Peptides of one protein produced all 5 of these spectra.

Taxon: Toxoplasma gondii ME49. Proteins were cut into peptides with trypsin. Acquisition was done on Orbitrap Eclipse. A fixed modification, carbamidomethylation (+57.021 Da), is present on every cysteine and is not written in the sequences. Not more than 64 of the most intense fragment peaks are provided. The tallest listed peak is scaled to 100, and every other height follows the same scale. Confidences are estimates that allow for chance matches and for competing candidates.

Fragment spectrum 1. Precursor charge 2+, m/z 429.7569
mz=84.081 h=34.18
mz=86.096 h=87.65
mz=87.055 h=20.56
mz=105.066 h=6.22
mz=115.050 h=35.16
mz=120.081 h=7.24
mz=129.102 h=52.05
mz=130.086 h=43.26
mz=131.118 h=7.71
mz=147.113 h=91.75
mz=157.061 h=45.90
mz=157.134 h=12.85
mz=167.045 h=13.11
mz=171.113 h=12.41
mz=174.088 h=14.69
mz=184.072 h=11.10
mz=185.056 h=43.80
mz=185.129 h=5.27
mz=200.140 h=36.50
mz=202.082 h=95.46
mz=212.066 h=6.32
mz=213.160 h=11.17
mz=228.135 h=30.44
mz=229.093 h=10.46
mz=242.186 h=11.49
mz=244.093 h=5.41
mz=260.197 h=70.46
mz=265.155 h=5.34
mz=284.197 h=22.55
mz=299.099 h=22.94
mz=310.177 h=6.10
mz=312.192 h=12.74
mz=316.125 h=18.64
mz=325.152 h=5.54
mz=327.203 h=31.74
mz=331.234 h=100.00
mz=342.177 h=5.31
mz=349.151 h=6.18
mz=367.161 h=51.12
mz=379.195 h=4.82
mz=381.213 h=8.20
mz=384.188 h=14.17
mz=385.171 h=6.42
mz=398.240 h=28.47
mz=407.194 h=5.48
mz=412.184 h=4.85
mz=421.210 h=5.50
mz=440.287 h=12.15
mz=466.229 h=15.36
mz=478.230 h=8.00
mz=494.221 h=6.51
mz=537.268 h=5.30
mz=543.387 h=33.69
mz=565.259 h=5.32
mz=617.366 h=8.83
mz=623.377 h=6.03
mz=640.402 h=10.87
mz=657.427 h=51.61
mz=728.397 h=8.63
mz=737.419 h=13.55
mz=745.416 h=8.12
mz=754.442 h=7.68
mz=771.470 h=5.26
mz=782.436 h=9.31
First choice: SNNIVALK
Est. probability: 99%
Could also be: none
Annotated peaks: {"immonium K-NH3": 84.081, "immonium L/I": 86.096, "immonium N": 87.055, "y1-H2O": 129.102, "y1-NH3": 130.086, "y1": 147.113, "AL-CO internal": 157.134, "VA internal": 171.113, "a2": 174.088, "b2-H2O": 184.072, "b2-NH3": 185.056, "AL internal": 185.129, "NI-CO internal": 200.140, "b2": 202.082, "IV internal": 213.160, "NI internal": 228.135, "NN internal": 229.093, "y2-H2O": 242.186, "y2": 260.197, "IVA internal": 284.197, "b3-NH3": 299.099, "b3": 316.125, "NIV internal": 327.203, "y3": 331.234, "NNI internal": 342.177, "NIVA internal": 398.240, "b4-NH3": 412.184, "y5": 543.387, "y6-NH3": 640.402, "y6": 657.427, "y7-NH3": 754.442, "y7": 771.470}

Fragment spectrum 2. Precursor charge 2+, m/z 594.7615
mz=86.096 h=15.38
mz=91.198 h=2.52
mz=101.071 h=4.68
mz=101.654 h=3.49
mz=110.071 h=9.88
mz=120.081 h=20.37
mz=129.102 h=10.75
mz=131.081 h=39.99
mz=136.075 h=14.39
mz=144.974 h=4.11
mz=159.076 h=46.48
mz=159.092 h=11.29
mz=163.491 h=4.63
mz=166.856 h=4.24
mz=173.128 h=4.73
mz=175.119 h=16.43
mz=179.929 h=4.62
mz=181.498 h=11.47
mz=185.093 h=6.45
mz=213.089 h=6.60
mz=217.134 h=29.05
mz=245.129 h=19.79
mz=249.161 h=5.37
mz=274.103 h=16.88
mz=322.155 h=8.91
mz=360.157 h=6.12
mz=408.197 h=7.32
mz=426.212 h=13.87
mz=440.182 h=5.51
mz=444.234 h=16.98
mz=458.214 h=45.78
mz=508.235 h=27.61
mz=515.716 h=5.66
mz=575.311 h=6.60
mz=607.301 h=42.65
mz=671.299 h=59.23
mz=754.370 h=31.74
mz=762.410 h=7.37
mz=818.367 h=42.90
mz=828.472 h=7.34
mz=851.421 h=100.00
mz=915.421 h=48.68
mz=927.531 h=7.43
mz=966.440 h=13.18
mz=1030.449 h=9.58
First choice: SADPFYWM(+15.99)R
Est. probability: 99%
Could also be: none
Annotated peaks: {"immonium F": 120.081, "a2": 131.081, "immonium Y": 136.075, "b2": 159.076, "immonium W": 159.092, "y1": 175.119, "DP-CO internal": 185.093, "DP internal": 213.089, "PF-CO internal": 217.134, "PF internal": 245.129, "b3": 274.103, "y2": 322.155, "DPF internal": 360.157, "y6-CH4SO++": 426.212, "y3-CH4SO": 444.234, "y6++": 458.214, "y3": 508.235, "y4-CH4SO": 607.301, "y4": 671.299, "y5-CH4SO": 754.370, "y5": 818.367, "y6-CH4SO": 851.421, "y6": 915.421, "y7": 1030.449}

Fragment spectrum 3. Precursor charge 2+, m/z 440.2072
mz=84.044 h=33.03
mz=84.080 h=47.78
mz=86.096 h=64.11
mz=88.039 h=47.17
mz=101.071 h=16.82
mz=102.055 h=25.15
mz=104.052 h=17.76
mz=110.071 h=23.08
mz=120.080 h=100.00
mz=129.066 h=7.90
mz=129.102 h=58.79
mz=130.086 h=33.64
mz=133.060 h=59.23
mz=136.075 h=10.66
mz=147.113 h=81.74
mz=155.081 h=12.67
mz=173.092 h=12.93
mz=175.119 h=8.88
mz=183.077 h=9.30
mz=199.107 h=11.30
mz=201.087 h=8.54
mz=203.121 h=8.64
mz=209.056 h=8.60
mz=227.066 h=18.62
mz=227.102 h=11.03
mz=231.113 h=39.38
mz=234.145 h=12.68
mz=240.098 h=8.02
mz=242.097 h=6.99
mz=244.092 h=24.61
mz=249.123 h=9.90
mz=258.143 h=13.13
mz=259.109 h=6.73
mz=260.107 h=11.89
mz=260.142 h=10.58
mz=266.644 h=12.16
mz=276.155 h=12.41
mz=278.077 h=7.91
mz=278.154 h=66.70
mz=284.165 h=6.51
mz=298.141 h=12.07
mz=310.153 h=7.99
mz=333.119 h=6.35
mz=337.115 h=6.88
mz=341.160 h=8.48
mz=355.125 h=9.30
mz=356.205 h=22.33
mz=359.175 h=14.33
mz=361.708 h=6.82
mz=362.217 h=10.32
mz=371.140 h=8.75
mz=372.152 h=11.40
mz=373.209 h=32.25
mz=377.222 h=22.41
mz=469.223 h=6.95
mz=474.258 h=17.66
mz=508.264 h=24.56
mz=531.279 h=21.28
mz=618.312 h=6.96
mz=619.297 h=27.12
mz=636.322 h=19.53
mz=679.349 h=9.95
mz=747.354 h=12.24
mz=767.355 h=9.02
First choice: DQQMVMK
Est. probability: 99%
Could also be: none
Annotated peaks: {"immonium Q-NH3": 84.044, "immonium K-NH3": 84.080, "a1": 88.039, "immonium Q": 101.071, "immonium M": 104.052, "y1-H2O": 129.102, "y1-NH3": 130.086, "y1": 147.113, "b2-NH3": 227.066, "b2": 244.092, "y2-H2O": 260.142, "y2": 278.154, "y5-NH3++": 310.153, "b3-NH3": 355.125, "QMV internal": 359.175, "b3": 372.152, "y3": 377.222, "y4": 508.264, "y5-NH3": 619.297, "y5": 636.322, "y6-NH3": 747.354}

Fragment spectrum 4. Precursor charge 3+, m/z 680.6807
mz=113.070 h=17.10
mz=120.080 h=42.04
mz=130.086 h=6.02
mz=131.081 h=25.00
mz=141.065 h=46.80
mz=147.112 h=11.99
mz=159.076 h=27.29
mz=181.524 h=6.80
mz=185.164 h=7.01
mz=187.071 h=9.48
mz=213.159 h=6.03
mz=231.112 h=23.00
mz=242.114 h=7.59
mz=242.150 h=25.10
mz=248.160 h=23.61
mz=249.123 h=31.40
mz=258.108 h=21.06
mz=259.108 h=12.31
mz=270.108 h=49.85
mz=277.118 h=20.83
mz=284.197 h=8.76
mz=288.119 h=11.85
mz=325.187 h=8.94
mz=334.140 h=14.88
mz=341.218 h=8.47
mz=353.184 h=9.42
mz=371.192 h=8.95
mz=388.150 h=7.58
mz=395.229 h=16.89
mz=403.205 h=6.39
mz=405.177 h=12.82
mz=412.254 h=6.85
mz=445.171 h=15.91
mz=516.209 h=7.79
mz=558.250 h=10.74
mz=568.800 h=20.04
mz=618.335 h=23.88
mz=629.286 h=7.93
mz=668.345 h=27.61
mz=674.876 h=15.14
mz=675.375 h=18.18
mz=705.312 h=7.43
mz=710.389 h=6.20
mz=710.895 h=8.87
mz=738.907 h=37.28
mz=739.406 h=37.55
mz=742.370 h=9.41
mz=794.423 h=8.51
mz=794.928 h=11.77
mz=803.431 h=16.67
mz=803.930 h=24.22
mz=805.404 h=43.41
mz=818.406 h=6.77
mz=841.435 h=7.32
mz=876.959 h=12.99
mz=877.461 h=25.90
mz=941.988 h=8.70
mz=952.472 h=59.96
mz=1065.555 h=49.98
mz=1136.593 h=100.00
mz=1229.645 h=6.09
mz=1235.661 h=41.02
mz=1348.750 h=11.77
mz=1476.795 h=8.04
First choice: GTEFEGALVALFHCLFTK
Est. probability: 99%
Could also be: none
Annotated peaks: {"immonium F": 120.080, "y1-NH3": 130.086, "a2": 131.081, "b2-H2O": 141.065, "y1": 147.112, "b2": 159.076, "LV-CO internal": 185.164, "EG internal": 187.071, "LV internal": 213.159, "FT-H2O internal": 231.112, "GAL internal": 242.150, "y2": 248.160, "FT internal": 249.123, "EGA internal": 258.108, "EF-H2O internal": 259.108, "b3-H2O": 270.108, "EF internal": 277.118, "ALV internal": 284.197, "b3": 288.119, "FEG internal": 334.140, "GALV internal": 341.218, "EGAL internal": 371.192, "y3": 395.229, "y6++": 403.205, "FEGA internal": 405.177, "LFHC internal": 558.250, "y9++": 568.800, "y10++": 618.335, "y5": 668.345, "y11++": 674.876, "y11++ 13C": 675.375, "y12++": 710.389, "y12++ 13C": 710.895, "y13++": 738.907, "y13++ 13C": 739.406, "y14-H2O++": 794.423, "y14-H2O++ 13C": 794.928, "y14++": 803.431, "y14++ 13C": 803.930, "y6": 805.404, "y15++": 876.959, "y15++ 13C": 877.461, "y7": 952.472, "y8": 1065.555, "y9": 1136.593, "y10": 1235.661, "y11": 1348.750, "y13": 1476.795}

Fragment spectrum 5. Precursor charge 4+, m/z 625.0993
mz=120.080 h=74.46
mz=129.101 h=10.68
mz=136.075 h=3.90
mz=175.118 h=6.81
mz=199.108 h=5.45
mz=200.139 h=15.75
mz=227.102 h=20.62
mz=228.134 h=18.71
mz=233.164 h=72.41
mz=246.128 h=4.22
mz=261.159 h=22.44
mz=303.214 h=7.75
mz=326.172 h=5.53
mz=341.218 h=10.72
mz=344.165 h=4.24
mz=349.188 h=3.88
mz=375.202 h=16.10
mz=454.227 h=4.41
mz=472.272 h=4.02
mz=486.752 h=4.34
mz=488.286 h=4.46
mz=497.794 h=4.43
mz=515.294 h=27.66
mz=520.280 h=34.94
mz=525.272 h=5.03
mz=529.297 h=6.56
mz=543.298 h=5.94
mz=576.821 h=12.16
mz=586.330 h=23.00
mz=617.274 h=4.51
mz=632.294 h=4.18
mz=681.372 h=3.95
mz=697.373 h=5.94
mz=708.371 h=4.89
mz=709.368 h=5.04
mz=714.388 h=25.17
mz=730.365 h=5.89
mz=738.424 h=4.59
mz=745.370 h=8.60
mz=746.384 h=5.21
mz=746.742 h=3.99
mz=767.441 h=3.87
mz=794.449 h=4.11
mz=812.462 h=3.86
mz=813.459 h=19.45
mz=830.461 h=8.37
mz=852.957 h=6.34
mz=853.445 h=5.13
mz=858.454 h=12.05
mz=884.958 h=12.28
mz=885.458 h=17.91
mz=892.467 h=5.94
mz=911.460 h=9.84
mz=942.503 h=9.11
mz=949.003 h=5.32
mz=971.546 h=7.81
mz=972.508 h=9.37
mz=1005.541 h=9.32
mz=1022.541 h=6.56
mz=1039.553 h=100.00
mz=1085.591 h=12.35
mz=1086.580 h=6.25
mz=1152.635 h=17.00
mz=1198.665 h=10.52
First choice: FLNLIKPVM(+15.99)CILPEVQAPDRK
Est. probability: 99%
Could also be: none
Annotated peaks: {"immonium F": 120.080, "y1-H2O": 129.101, "PE-CO internal": 199.108, "LN-CO internal": 200.139, "PE internal": 227.102, "LN internal": 228.134, "a2": 233.164, "b2": 261.159, "y2": 303.214, "PEV internal": 326.172, "LNL internal": 341.218, "PVM(+15.99) internal": 344.165, "y6-NH3++": 349.188, "b3": 375.202, "PEVQ internal": 454.227, "b4": 488.286, "y4": 515.294, "y9++": 520.280, "y10++": 576.821, "y5": 586.330, "PVM(+15.99)CI internal": 617.274, "y6": 714.388, "PVM(+15.99)CIL internal": 730.365, "y7": 813.459, "y15-CH4SO++": 852.957, "y15++": 884.958, "y15++ 13C": 885.458, "y8": 942.503, "y16++": 949.003, "y17++": 1005.541, "y9": 1039.553, "y10": 1152.635}

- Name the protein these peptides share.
  Preprotein translocase Sec61, putative (TGME49_269980, A0A125YSW4).

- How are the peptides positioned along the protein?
  FLNLIKPVMCILPEVQAPDRK (7-27), SADPFYWMR (60-68), GTEFEGALVALFHCLFTK (209-226), SNNIVALK (227-234), DQQMVMK (397-403).

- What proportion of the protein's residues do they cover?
  The covered part amounts to 63 of 473 residues (13%).